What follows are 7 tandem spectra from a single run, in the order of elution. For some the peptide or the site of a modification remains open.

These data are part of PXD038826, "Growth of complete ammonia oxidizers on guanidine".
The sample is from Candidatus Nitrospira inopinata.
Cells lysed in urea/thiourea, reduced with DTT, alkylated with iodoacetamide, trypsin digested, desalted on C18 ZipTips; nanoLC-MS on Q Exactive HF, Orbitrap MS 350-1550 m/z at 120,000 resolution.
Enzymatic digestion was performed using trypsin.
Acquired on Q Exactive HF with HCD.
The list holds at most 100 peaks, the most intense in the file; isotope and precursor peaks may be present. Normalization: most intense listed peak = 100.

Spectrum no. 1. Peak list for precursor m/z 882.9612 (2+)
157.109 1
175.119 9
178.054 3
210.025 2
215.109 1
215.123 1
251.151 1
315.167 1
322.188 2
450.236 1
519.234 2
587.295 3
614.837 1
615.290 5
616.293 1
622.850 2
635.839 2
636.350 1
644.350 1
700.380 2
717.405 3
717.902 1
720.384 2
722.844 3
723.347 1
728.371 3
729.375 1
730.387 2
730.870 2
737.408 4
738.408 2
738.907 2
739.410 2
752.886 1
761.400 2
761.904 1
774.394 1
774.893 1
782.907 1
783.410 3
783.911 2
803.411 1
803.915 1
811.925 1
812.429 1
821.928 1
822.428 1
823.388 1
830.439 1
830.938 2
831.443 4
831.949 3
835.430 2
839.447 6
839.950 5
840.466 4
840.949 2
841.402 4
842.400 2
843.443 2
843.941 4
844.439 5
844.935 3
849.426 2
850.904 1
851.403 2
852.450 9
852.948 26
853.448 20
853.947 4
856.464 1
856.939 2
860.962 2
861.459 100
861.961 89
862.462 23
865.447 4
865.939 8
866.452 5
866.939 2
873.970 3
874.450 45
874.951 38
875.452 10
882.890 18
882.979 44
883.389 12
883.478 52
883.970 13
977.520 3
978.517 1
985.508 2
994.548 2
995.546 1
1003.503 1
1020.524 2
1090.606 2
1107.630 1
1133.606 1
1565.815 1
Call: VTGGYHLK[+43.0058]ETGTRFR
Match confidence: 85%
Not ruled out: something else (prob. 15%)
Bonds covered: 9 of 14; Protein match: Putative Vitamin B12 transporter BtuB (NITINOP_2550, A0A0S4L0I7); Protein's organism: Candidatus Nitrospira
Fragment annotation: 157.11 is y1-H2O | 175.12 is y1 | 315.17 is b4 | 322.19 is y2 | 450.24 is b8^2 | 587.30 is a6 | 615.29 is b6 | 616.29 is b6+i | 635.84 is y10-NH3^2 | 644.35 is y10^2 | 700.38 is a7 | 720.38 is y6-NH3 | 728.37 is b7 | 729.38 is b7+i | 737.41 is y6 | 738.41 is y6+i | 739.41 is y6+2i | 774.39 is y13-NH3^2 | 774.89 is y13-NH3^2+i | 782.91 is y13^2 | 849.43 is y7-NH3 | 866.45 is y7 | 874.45 is prec-NH3^2 | 874.95 is prec-NH3^2+i | 875.45 is prec-NH3^2+2i | 1020.52 is y8-NH3 | 1133.61 is y9-NH3

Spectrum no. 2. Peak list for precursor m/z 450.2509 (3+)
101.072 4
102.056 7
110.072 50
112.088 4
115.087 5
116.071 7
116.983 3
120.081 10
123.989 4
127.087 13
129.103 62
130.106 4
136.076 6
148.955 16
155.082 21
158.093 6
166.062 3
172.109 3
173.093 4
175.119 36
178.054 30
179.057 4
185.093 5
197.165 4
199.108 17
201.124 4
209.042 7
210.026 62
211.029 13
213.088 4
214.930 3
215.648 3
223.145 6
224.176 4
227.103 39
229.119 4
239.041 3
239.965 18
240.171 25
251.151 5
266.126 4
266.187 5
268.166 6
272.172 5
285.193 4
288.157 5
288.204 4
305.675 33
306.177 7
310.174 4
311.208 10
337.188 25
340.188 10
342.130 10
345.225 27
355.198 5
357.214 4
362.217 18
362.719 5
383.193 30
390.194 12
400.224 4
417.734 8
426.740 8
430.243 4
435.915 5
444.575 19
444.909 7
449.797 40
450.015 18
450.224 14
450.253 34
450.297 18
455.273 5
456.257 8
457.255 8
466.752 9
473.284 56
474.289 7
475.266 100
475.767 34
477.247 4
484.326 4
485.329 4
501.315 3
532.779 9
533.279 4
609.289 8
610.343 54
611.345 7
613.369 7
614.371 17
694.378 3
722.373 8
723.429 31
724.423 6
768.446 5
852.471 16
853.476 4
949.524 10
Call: K[+43.0058]LDPEIHQGLR
Match confidence: 65%
Not ruled out: [+43.0058]-KLDPEIHQGLR (prob. 20%); something else (prob. 15%)
Protein match: DNA-directed RNA polymerase subunit beta (rpoB, A0A0S4KTQ2); Protein's organism: Candidatus Nitrospira
Fragment annotation (top candidate): 101.07 is imm(Q) | 102.06 is imm(E) | 110.07 is imm(H) | 112.09 is imm(R-NH3) | 158.09 is y1-NH3 | 175.12 is y1 | 185.09 is internal DP-CO | 199.11 is internal PE-CO | 201.12 is internal LD-CO | 213.09 is internal DP | 227.10 is internal PE | 229.12 is internal LD | 251.15 is internal IH | 266.13 is internal HQ | 268.17 is b2-NH3 | 285.19 is b2 | 288.20 is y2 | 305.68 is y5^2 | 306.18 is y5^2+i | 340.19 is internal PEI | 342.13 is internal DPE | 345.23 is y3 | 362.22 is y6^2 | 362.72 is y6^2+i | 383.19 is b3-NH3 | 400.22 is b3 | 417.73 is y7-H2O^2 | 426.74 is y7^2 | 444.58 is prec-NH3^3 | 444.91 is prec-NH3^3+i | 450.25 is prec^3 | 455.27 is y4-H2O | 456.26 is y4-NH3 | 466.75 is y8-NH3^2 | 473.28 is y4 | 474.29 is y4+i | 475.27 is y8^2 | 475.77 is y8^2+i | 477.25 is internal PEIH | 532.78 is y9^2 | 533.28 is y9^2+i | 609.29 is b5-NH3 | 610.34 is y5 | 611.35 is y5+i | 722.37 is b6-NH3 | 723.43 is y6 | 852.47 is y7 | 853.48 is y7+i | 949.52 is y8

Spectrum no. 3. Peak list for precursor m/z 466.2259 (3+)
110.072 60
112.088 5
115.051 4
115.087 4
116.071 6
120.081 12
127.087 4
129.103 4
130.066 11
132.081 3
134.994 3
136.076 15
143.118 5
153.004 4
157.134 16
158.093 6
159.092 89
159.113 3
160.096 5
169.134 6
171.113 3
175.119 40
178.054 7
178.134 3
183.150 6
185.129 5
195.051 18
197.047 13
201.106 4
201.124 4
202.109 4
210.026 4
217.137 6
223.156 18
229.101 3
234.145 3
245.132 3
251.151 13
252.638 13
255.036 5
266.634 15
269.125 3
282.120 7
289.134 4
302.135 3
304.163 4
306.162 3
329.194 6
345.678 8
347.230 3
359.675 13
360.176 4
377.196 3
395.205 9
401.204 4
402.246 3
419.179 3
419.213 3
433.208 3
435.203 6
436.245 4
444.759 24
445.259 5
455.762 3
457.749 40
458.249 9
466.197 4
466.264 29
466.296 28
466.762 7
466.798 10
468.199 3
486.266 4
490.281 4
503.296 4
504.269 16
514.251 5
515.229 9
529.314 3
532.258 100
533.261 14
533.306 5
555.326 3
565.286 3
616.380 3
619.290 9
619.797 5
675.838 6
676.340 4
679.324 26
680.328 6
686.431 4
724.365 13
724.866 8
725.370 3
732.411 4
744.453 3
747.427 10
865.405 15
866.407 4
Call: HISGHWFPMER
Match confidence: 99%
Bonds covered: 8 of 10; Protein match: Plastocyanin-like domain-containing protein (NITINOP_0728, A0A0S4KMV8); Protein's organism: Candidatus Nitrospira
Fragment annotation: 110.07 is imm(H) | 112.09 is imm(R-NH3) | 120.08 is imm(F) | 158.09 is y1-NH3 | 159.09 is imm(W) | 160.10 is imm(W)+i | 175.12 is y1 | 201.11 is internal PM-CO | 201.12 is internal IS | 223.16 is a2 | 229.10 is internal PM | 251.15 is b2 | 266.63 is b5^2 | 282.12 is internal SGH | 304.16 is y2 | 359.68 is b6^2 | 360.18 is b6^2+i | 377.20 is b4-H2O | 395.21 is b4 | 433.21 is b7^2 | 435.20 is y3 | 468.20 is internal SGHW | 504.27 is a5 | 514.25 is b5-H2O | 515.23 is y4-NH3 | 532.26 is b5 | 533.26 is b5+i | 679.32 is y5 | 680.33 is y5+i | 865.41 is b7 | 866.41 is b7+i

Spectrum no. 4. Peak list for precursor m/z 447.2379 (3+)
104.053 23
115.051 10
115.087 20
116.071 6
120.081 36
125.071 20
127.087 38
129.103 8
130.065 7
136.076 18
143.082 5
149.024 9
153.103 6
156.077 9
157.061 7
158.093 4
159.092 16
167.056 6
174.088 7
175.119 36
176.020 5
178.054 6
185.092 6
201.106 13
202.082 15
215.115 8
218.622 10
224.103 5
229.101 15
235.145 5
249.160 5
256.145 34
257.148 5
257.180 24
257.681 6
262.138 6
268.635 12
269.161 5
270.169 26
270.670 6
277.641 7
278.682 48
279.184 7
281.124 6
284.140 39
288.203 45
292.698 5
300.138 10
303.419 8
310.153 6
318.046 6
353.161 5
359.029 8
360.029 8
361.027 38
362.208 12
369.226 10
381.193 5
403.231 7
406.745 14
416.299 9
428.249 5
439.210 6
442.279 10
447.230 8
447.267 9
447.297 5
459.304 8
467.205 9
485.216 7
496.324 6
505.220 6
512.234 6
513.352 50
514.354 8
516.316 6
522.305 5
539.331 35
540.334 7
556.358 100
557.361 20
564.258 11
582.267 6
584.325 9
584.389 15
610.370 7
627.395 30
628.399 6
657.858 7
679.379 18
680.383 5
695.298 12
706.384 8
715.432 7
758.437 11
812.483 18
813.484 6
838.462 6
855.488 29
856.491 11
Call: GGSPWPMAPK[+43.0058]LR
Match confidence: 90%
Bonds covered: 9 of 11; Protein match: Hemerythrin-like domain-containing protein (NITINOP_0167, A0A0S4KLA6); Protein's organism: Candidatus Nitrospira
Fragment annotation: 104.05 is imm(M) | 115.05 is b2 | 158.09 is y1-NH3 | 159.09 is imm(W) | 174.09 is a3 | 175.12 is y1 | 185.09 is internal SP | 201.11 is internal PM-CO | 202.08 is b3 | 229.10 is internal PM | 256.15 is internal PW-CO | 257.15 is internal PW-CO+i | 269.16 is internal PK[+43.0058] | 270.17 is y4-NH3^2 | 270.67 is y4-NH3^2+i | 278.68 is y4^2 | 279.18 is y4^2+i | 281.12 is b4-H2O | 284.14 is internal PW | 288.20 is y2 | 300.14 is internal PMA | 381.19 is internal PWP | 428.25 is y7^2 | 442.28 is y3-NH3 | 459.30 is y3 | 467.21 is b5-H2O | 485.22 is b5 | 512.23 is internal PWPM | 539.33 is y4-NH3 | 540.33 is y4-NH3+i | 556.36 is y4 | 557.36 is y4+i | 564.26 is b6-H2O | 582.27 is b6 | 610.37 is y5-NH3 | 627.40 is y5 | 628.40 is y5+i | 695.30 is b7-H2O | 758.44 is y6 | 838.46 is y7-NH3 | 855.49 is y7 | 856.49 is y7+i

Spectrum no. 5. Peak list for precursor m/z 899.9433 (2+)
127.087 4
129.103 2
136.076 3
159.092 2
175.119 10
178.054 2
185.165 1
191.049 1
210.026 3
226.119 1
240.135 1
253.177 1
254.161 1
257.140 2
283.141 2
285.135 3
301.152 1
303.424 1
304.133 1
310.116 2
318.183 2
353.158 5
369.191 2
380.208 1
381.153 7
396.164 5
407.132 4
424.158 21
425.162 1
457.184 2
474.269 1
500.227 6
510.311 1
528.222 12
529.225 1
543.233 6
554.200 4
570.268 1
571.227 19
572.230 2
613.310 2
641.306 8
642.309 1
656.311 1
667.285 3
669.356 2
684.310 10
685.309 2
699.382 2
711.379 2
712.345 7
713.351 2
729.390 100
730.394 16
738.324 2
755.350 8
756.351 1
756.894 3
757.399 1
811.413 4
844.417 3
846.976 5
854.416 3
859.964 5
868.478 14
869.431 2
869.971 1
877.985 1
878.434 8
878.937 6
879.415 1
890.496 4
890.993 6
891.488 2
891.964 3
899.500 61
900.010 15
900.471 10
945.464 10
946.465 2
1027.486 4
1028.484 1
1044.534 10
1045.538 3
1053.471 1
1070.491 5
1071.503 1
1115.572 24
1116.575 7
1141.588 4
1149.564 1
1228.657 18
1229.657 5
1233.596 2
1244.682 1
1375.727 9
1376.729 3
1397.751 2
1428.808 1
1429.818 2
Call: [+43.0058]-AGDHFIAVTDPGTGLER
Match confidence: 85%
Not ruled out: something else (prob. 15%)
Bonds covered: 10 of 16; Protein match: Glucose-6-phosphate isomerase (NITINOP_0912, A0A0S4KQ44); Protein's organism: Candidatus Nitrospira
Fragment annotation: 175.12 is y1 | 257.14 is internal HF-CO | 285.14 is internal HF | 310.12 is internal GDH | 396.16 is a4 | 424.16 is b4 | 425.16 is b4+i | 457.18 is internal GDHF | 474.27 is y4 | 543.23 is a5 | 571.23 is b5 | 572.23 is b5+i | 684.31 is b6 | 685.31 is b6+i | 711.38 is y7-H2O | 729.39 is y7 | 730.39 is y7+i | 755.35 is b7 | 756.35 is b7+i | 756.89 is y14^2 | 757.40 is y14^2+i | 844.42 is y8 | 854.42 is b8 | 945.46 is y9 | 946.47 is y9+i | 1044.53 is y10 | 1045.54 is y10+i | 1070.49 is b10 | 1071.50 is b10+i | 1115.57 is y11 | 1116.58 is y11+i | 1228.66 is y12 | 1229.66 is y12+i | 1375.73 is y13 | 1376.73 is y13+i

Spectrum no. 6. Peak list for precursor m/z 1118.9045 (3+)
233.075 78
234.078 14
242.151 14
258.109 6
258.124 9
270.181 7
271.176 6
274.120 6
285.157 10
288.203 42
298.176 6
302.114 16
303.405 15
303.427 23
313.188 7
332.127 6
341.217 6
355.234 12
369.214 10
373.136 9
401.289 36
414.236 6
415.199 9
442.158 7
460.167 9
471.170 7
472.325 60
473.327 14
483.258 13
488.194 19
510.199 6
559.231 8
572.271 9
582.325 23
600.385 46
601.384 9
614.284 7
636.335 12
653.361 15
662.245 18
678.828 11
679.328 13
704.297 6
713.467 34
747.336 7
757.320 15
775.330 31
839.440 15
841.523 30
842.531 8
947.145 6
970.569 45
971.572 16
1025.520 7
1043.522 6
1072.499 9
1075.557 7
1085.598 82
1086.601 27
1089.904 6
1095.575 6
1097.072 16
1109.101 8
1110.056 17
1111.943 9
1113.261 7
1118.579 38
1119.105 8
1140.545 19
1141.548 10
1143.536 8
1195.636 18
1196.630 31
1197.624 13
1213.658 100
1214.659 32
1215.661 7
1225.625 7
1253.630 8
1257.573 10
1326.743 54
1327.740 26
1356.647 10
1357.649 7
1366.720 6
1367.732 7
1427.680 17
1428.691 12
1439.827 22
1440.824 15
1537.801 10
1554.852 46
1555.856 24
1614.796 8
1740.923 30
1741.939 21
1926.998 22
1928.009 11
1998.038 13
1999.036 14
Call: MAEGSADLPSLANVAWWDLLQDEQLQALIR isolated at M+1
Match confidence: 99%
Bonds covered: 21 of 29; Protein match: Outer membrane protein OprM (oprM, A0A0S4KS28); Protein's organism: Candidatus Nitrospira
Fragment annotation: 242.15 is internal LQ | 258.11 is internal EQ | 258.12 is internal AW | 271.18 is y2-NH3 | 274.12 is internal WD-CO | 285.16 is internal ANV | 288.20 is y2 | 298.18 is internal LPS | 302.11 is internal WD | 313.19 is internal LQA | 332.13 is b3 | 355.23 is internal LLQ | 369.21 is internal PSLA | 373.14 is internal QDE | 401.29 is y3 | 415.20 is internal WDL | 472.33 is y4 | 473.33 is y4+i | 483.26 is internal PSLAN | 488.19 is internal WWD | 559.23 is internal AWWD | 582.33 is internal PSLANV | 600.39 is y5 | 601.38 is y5+i | 662.25 is b7 | 713.47 is y6 | 747.34 is a8 | 757.32 is b8-H2O | 775.33 is b8 | 841.52 is y7 | 842.53 is y7+i | 970.57 is y8 | 971.57 is y8+i | 1072.50 is b11 | 1085.60 is y9 | 1086.60 is y9+i | 1097.07 is y18-H2O^2 | 1143.54 is b12 | 1195.64 is y10-H2O | 1196.63 is y10-NH3 | 1197.62 is y10-NH3+i | 1213.66 is y10 | 1214.66 is y10+i | 1215.66 is y10+2i | 1257.57 is b13 | 1326.74 is y11 | 1327.74 is y11+i | 1356.65 is b14 | 1357.65 is b14+i | 1427.68 is b15 | 1428.69 is b15+i | 1439.83 is y12 | 1440.82 is y12+i | 1537.80 is y13-NH3 | 1554.85 is y13 | 1555.86 is y13+i | 1740.92 is y14 | 1741.94 is y14+i | 1927.00 is y15 | 1928.01 is y15+i | 1998.04 is y16 | 1999.04 is y16+i

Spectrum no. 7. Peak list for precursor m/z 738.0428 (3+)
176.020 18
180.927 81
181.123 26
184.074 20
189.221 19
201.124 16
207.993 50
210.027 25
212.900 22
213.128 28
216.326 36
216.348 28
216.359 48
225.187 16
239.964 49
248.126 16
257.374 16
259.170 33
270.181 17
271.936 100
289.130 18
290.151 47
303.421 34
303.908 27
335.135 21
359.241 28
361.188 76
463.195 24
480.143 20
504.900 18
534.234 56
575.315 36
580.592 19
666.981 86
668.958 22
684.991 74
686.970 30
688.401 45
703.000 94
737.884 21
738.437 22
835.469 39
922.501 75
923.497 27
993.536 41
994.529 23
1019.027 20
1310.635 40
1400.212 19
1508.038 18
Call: [+43.0058]-GSFQAVGLVMDAASFLSELAR
Match confidence: 80%
Not ruled out: something else (prob. 20%)
Fragment annotation: 270.18 is internal VGL | 335.14 is b3 | 359.24 is y3 | 463.20 is b4 | 534.23 is b5 | 575.32 is y5 | 688.40 is y6 | 835.47 is y7 | 922.50 is y8 | 923.50 is y8+i | 993.54 is y9 | 1310.64 is y12